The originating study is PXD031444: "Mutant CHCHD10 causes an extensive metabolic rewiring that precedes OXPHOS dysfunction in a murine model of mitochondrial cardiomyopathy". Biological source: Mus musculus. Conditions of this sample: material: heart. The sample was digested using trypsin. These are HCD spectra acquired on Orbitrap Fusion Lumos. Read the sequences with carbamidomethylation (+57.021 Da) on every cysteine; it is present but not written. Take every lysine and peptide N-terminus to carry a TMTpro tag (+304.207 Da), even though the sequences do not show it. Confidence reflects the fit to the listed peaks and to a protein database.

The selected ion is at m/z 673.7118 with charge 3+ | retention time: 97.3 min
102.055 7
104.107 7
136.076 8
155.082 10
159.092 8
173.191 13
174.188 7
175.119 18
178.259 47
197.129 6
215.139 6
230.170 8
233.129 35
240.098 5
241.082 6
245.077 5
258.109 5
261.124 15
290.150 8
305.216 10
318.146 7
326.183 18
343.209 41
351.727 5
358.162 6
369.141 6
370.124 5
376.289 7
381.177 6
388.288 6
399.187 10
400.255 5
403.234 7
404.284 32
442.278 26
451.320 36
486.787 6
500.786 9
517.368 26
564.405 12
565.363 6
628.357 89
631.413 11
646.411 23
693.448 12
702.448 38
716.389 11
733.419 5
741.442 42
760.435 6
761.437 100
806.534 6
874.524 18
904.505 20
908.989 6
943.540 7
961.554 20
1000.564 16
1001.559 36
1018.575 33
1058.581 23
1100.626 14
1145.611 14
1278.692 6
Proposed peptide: VIEDLSGPYIWVPAR
Certainty: confident
PTMs: only the fixed ones
Calculated mass: 2018.1162 Da
Error: -1.3 ppm
Matched intensity: 68%
Organism: Mus musculus
Labelled peaks: E immonium at 102.055 | Y immonium at 136.076 | int. GP at 155.082 | W immonium at 159.092 | y1+ at 175.119 | int. VP at 197.129 | int. PY-CO at 233.129 | int. ED at 245.077 | int. PY at 261.124 | tag ion at 305.216 | int. GPY at 318.146 | y3-NH3+ at 326.183 | y3+ at 343.209 | int. IED at 358.162 | a1+ at 376.289 | b1+ at 404.284 | y4+ at 442.278 | b2+ at 517.368 | y5+ at 628.357 | b3+ at 646.411 | y6+ at 741.442 | b4+ at 761.437 | b5+ at 874.524 | y7+ at 904.505 | b6-H2O+ at 943.540 | b6+ at 961.554 | b7-H2O+ at 1000.564 | y8+ at 1001.559 | b7+ at 1018.575 | y9+ at 1058.581 | y10+ at 1145.611 | b9+ at 1278.692
Another precursor seems to contribute: LNVAPVSDIIEIK, 3+, precursor 673.75. Ions: y1+ at 451.320 | y2+ at 564.405 | b3+ at 631.413 | y3+ at 693.448 | b4+ at 702.448 | y4+ at 806.534 | b8+ at 1100.626